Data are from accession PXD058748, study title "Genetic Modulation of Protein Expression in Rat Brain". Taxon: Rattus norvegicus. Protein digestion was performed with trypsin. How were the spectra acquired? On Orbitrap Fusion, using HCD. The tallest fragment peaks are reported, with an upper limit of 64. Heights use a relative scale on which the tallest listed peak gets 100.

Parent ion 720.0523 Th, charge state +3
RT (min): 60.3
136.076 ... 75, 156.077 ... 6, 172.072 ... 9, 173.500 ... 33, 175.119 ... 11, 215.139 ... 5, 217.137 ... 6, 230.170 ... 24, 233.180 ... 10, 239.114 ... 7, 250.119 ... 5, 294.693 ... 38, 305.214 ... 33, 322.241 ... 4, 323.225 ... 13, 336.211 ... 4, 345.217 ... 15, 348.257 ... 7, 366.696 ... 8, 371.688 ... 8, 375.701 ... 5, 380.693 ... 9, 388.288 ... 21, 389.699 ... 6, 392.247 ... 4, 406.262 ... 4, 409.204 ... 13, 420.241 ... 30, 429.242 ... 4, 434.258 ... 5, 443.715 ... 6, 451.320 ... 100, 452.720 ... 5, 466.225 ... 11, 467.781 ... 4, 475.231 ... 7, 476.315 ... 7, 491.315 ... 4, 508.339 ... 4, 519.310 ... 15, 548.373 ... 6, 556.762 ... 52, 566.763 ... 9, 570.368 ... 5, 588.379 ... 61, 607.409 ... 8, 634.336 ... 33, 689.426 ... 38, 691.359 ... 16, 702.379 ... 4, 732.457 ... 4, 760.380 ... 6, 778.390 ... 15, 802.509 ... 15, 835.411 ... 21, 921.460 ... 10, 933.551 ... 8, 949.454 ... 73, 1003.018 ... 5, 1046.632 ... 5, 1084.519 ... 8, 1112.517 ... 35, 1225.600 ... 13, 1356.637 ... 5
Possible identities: {"[TMTpro]-DVDGSGNYLMLTHK[TMTpro]": "99%"}
Molecular formula: C82[13C]14H154N20[15N]4O29S
Calculated monoisotopic mass: 2157.1385 Da
Precursor mass error: -1.6 ppm
Explained intensity: 68%
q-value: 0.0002
Protein's organism: Rattus norvegicus
Order not shown by the fragments: none
Peak identities:
136.076 ... 75 = imm Y, 156.077 ... 6 = ?, 172.072 ... 9 = int. GN, 173.500 ... 33 = ?, 175.119 ... 11 = ?, 215.139 ... 5 = int. LT, 217.137 ... 6 = ?, 230.170 ... 24 = ?, 233.180 ... 10 = ?, 239.114 ... 7 = int. TH, 250.119 ... 5 = ?, 294.693 ... 38 = y2 2+, 305.214 ... 33 = whole tag, 322.241 ... 4 = ?, 323.225 ... 13 = ?, 336.211 ... 4 = y3-H2O 2+, 345.217 ... 15 = y3 2+, 348.257 ... 7 = ?, 366.696 ... 8 = ?, 371.688 ... 8 = ?, 375.701 ... 5 = ?, 380.693 ... 9 = ?, 388.288 ... 21 = ?, 389.699 ... 6 = ?, 392.247 ... 4 = a1, 406.262 ... 4 = ?, 409.204 ... 13 = ?, 420.241 ... 30 = b1, 429.242 ... 4 = ?, 434.258 ... 5 = ?, 443.715 ... 6 = ?, 451.320 ... 100 = y1, 452.720 ... 5 = ?, 466.225 ... 11 = ?, 467.781 ... 4 = ?, 475.231 ... 7 = ?, 476.315 ... 7 = ?, 491.315 ... 4 = a2, 508.339 ... 4 = ?, 519.310 ... 15 = b2, 548.373 ... 6 = ?, 556.762 ... 52 = ?, 566.763 ... 9 = ?, 570.368 ... 5 = y2-H2O, 588.379 ... 61 = y2, 607.409 ... 8 = ?, 634.336 ... 33 = b3, 689.426 ... 38 = y3, 691.359 ... 16 = b4, 702.379 ... 4 = ?, 732.457 ... 4 = ?, 760.380 ... 6 = b5-H2O, 778.390 ... 15 = b5, 802.509 ... 15 = y4, 835.411 ... 21 = b6, 921.460 ... 10 = a7, 933.551 ... 8 = y5, 949.454 ... 73 = b7, 1003.018 ... 5 = ?, 1046.632 ... 5 = y6, 1084.519 ... 8 = a8, 1112.517 ... 35 = b8, 1225.600 ... 13 = b9, 1356.637 ... 5 = b10